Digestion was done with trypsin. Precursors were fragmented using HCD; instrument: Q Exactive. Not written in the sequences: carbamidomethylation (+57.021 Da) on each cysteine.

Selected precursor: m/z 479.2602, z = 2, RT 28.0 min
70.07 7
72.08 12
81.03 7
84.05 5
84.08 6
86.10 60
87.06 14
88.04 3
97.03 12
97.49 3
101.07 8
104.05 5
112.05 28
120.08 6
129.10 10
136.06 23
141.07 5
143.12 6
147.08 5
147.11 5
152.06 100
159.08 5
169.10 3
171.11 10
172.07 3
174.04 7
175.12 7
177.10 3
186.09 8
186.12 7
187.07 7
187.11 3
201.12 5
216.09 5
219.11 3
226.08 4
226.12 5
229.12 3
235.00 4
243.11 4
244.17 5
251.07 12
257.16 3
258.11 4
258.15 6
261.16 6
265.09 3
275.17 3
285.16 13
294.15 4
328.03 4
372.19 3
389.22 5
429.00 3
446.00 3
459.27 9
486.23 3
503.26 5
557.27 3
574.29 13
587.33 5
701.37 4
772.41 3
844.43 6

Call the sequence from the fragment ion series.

For the precursor at m/z 479.2602 in charge state 2+, the neutral mass is 956.506 Da.

In the y series, reading runs from the C-terminus and begins at water plus a proton (19.018):
y1 147.11: +128.09 = K
y2 275.17: +128.06 = Q
y3 389.22: +114.05 = N
y4 503.26: +114.04 = N
y5 574.29: +71.03 = A
y? 844.43: +270.14 = possibly N + R
Mass difference, last y ion to MH+: 113.08 = L/I

We read the b series from the N-terminus, starting from a proton (1.007):
b2 171.11: +170.10 = possibly A + V, or G + L/I
b3 285.16: +114.05 = N

Joining the ladders at b 171.11 and y 844.43: 57.02 = G
Joining the ladders at b 285.16 and y 574.29: 99.07 = V

The peptide in the match is LGNVANNQK, at 956.504 Da by calculation. These steps cannot tell L from I.

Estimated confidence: near certain
Identified fragments: 147.11 is y1 | 275.17 is y2 | 389.22 is y3 | 503.26 is y4 | 574.29 is y5 | 844.43 is y8 | 171.11 is b2 | 285.16 is b3 | 129.10 is y1-H2O | 258.15 is y2-NH3 | 372.19 is y3-NH3 | 486.23 is y4-NH3 | 557.27 is y5-NH3 | 143.12 is a2 | 257.16 is a3 | 72.08 is immonium V | 84.05 is immonium Q-NH3 | 84.08 is immonium K-NH3 | 86.10 is immonium L/I | 87.06 is immonium N | 101.07 is immonium Q